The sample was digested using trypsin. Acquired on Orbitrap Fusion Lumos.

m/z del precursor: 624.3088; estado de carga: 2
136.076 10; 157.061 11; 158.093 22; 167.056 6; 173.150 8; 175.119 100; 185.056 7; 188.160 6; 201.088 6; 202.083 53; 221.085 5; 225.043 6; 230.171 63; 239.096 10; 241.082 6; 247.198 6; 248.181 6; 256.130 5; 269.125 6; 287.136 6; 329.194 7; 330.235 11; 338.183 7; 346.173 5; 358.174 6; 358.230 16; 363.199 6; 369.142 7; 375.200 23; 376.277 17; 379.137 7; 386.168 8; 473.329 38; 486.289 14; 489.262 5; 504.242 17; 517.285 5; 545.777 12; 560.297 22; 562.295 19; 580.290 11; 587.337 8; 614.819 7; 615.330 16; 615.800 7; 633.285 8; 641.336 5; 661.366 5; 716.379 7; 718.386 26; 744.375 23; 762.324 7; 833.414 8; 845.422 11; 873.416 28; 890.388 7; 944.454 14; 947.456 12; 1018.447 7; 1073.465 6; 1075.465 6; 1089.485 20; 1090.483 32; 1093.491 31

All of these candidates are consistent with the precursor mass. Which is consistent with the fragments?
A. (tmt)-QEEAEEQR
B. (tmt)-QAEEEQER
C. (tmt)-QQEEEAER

Result: C, (tmt)-QQEEEAER.

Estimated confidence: very strong, 99%
Fragment assignments: 175.119 y1; 230.171 cleaved tag; 873.416 b5; 744.375 b4; 375.200 y3; 158.093 y1-NH3; 504.242 y4; 615.330 b3; 358.230 b1; 944.454 b6; 486.289 b2; 845.422 a5; 330.235 a1; 633.285 y5; 587.337 a3; 615.800 p-NH3(2+); 890.388 y7; 762.324 y6; 716.379 a4; 358.174 y3-NH3; 287.136 y2-NH3